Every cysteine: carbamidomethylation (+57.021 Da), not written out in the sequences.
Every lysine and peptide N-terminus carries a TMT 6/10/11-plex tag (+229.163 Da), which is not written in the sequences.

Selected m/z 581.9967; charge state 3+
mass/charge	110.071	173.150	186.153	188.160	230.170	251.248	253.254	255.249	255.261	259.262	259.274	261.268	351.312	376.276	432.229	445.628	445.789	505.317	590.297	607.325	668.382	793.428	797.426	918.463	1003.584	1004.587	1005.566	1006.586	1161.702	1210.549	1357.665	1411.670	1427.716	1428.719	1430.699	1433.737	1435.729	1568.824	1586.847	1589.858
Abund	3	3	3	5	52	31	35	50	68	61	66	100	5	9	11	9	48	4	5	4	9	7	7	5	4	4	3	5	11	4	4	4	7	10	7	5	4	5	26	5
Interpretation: SDSAKEYEK
Estimated probability: 90%
Mods: only the fixed ones | Molecular formula: C68[13C]12H129N14[15N]3O25 | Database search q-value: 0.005 | Measured neutral mass: 1742.968 Da | Residues whose order the peaks leave open: S1-D2, S3-A4
Peaks accounted for: intact tag 230.170 | y1 376.276 | b2 432.229 | y2 505.317 | b4 590.297 | y3 668.382 | y4 797.426

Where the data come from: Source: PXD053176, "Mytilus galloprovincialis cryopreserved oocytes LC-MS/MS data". The sample under study is from Mytilus galloprovincialis. Experimental condition: material: oocytes; multiplexed conditions: seawater control, DMSO 1.5 M, ethylene glycol 1.5 M, each cryoprotectant with flash freezing or monitored slow freezing; fraction: 4. Proteolysis was carried out with trypsin. Instrument used: LTQ Orbitrap Elite.